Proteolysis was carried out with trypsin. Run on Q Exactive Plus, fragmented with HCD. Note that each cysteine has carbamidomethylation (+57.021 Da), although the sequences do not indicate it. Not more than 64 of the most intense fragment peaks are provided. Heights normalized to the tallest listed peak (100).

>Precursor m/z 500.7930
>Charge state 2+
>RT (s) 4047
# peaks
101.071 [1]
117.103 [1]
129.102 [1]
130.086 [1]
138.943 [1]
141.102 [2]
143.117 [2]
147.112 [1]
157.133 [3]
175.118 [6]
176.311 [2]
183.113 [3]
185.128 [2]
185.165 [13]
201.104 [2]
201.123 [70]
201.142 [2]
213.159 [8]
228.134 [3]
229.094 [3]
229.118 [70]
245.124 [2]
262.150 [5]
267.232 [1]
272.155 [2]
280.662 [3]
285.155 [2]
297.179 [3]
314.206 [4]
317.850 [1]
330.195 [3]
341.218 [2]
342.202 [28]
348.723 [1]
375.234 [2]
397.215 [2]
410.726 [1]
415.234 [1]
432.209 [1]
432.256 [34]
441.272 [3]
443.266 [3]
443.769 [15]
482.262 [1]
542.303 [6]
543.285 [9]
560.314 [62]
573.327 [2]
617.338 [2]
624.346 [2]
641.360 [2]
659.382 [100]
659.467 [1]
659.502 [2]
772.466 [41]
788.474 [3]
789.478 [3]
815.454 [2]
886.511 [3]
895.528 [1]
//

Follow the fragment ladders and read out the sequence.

A precursor at m/z 500.7930 with charge 2+ means a neutral mass of 999.571 Da.

We read the y series from the C-terminus, starting from water plus a proton (19.018):
y1 175.118: +156.100 = R
y2 262.150: +87.032 = S
y3 375.234: +113.084 = L/I
y4 432.256: +57.022 = G
y5 560.314: +128.058 = Q
y6 659.382: +99.068 = V
y7 772.466: +113.084 = L/I
Last y ion to whole peptide (MH+): 228.11 = a gap consistent with D + L/I, or E + V, or M + P

For the b series, read from the N-terminus and start from a proton (1.007):
b2 229.118: +228.111 = a gap consistent with D + L/I, or E + V, or M + P
b3 342.202: +113.084 = L/I
b4 441.272: +99.070 = V

Together the steps give [228.111 Da]LVQGLSR, with each open stretch written as its mass. L = Leu or Ile.

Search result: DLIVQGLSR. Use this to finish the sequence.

228.111 Da is DL, whose residues add up to 228.111.
Total: 999.571 Da calculated, 999.571 Da from the precursor.

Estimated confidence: 99%
Assigned peaks: 659.382 -> y6, 201.123 -> a2, 229.118 -> b2, 560.314 -> y5, 772.466 -> y7, 432.256 -> y4, 342.202 -> b3, 185.165 -> int(IV-CO), 543.285 -> y5-NH3, 213.159 -> int(IV), 542.303 -> y5-H2O, 175.118 -> y1, 262.150 -> y2, 314.206 -> a3, 228.134 -> int(VQ), 330.195 -> y6^2, 280.662 -> y5^2, 441.272 -> b4, 375.234 -> y3, 341.218 -> int(IVQ), 285.155 -> int(VQG), 245.124 -> y2-NH3, 415.234 -> y4-NH3, 101.071 -> immonium Q